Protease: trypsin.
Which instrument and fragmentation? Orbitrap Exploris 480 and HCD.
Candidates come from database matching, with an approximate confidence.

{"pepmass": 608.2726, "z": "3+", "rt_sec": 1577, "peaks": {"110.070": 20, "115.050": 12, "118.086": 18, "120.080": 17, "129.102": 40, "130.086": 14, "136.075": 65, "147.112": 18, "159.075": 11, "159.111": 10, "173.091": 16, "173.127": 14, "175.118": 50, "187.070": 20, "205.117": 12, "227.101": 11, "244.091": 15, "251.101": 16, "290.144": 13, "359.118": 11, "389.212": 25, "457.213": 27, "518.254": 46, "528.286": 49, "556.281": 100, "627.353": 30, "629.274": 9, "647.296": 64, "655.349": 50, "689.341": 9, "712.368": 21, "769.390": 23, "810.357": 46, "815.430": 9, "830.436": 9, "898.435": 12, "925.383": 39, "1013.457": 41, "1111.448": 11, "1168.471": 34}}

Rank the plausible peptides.
RNEGVVGGEDYEEVDR
Confidence in the match: 99%

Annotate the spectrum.
b5 (556.28); imm. Y (136.08); y5 (647.30); y1 (175.12); b6 (655.35); a5 (528.29); y4 (518.25); y6 (810.36); b10 (1013.46); y7 (925.38); y10 (1168.47); a6 (627.35); b4 (457.21); y3 (389.21); b8 (769.39); b7 (712.37); internal EG (187.07); internal NE (244.09); y2 (290.14); b9 (898.44); internal GG (115.05); internal EG-CO (159.08); internal GGED (359.12); y9 (1111.45)

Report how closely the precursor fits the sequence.
m/z (calc) = 608.2783; error = -9.3 ppm.